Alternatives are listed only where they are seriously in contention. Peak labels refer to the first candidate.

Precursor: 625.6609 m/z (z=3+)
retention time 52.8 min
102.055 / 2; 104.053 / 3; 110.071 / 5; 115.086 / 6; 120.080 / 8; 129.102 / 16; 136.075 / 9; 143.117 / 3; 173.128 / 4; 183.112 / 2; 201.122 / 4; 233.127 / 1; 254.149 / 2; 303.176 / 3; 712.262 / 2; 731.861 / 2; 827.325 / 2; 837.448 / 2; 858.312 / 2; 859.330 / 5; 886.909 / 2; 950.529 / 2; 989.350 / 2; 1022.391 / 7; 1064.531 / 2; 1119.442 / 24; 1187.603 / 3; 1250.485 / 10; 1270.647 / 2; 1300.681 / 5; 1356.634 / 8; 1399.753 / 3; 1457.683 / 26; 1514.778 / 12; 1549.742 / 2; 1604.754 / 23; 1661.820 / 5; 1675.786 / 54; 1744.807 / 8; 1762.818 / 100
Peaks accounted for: M immonium at 104.053 | y1 at 115.086 | F immonium at 120.080 | b12 at 1187.603 | b13 at 1300.681 | b14 at 1399.753 | b15 at 1514.778 | b16 at 1661.820
First choice: DGPKFLKSGDAAIVDM[Oxidation]VP-[Amidated], 0.90
Calculated monoisotopic mass: 1873.9608 Da
Precursor mass error: +0.0 ppm
Intensity explained: 12%
Bonds covered: 6 of 17
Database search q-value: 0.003
Precursor neutral mass: 1873.961 Da
Order taken from the database: D1-A12
Probably mixed in: ISAFTYERTLMMEQR (3+), giving b2 at 201.122 | y2 at 303.176 | y8 at 1064.531 | y10 at 1356.634 | y11 at 1457.683 | y12 at 1604.754 | y13 at 1675.786 | y14 at 1762.818

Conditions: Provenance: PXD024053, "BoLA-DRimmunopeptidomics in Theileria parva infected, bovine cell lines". Material from Bos taurus was analysed. The spectra come from peptides that were not subjected to protease digestion.